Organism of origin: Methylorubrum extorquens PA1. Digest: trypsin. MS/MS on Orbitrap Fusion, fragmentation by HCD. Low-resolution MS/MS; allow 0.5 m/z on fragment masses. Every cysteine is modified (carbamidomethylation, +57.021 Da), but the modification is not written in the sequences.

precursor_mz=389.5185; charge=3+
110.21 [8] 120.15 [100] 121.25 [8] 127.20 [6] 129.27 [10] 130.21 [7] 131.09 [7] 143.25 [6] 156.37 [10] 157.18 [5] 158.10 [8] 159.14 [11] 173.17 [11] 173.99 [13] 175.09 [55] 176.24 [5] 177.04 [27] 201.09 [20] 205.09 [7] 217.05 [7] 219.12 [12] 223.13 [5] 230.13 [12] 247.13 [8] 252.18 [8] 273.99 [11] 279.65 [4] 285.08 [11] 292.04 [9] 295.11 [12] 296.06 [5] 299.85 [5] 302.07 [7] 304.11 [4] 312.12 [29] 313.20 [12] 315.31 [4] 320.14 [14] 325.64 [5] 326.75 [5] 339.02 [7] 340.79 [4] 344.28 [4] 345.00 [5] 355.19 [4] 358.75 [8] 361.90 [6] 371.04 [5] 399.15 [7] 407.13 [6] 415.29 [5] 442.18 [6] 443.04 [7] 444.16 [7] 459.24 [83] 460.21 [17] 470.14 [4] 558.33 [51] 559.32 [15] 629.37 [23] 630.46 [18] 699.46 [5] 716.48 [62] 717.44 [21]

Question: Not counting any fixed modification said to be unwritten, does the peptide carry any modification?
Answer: No, nothing to report.

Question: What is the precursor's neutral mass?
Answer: 1165.534 Da, the result of (m/z minus 1.00728) times 3.

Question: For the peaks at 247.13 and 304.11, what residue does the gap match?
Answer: The difference is 56.98, which corresponds to glycine (G), residue mass 57.02.

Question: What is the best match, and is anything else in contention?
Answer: MDGFSAVFHR (high)

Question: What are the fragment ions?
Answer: 110.21 immonium H | 120.15 immonium F | 158.10 y1-NH3 | 175.09 y1 | 219.12 a2 | 247.13 b2 | 295.11 y2-NH3 | 304.11 b3 | 312.12 y2 | 315.31 y5++ | 358.75 y6++ | 442.18 y3-NH3 | 459.24 y3 | 460.21 y3 isotope | 558.33 y4 | 559.32 y4 isotope | 629.37 y5 | 716.48 y6 | 717.44 y6 isotope

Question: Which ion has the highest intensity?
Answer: m/z 120.15, ion immonium F, the immonium ion of phenylalanine.

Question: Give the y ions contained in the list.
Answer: y1, y2, y3, y4, y5 and y6.

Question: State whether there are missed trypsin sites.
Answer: No, none.

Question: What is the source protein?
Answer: Molybdenum cofactor biosynthesis protein B (moaB, A0A2N9AWV9), residues 122 to 131 (not unique: other genes encoding it, 1).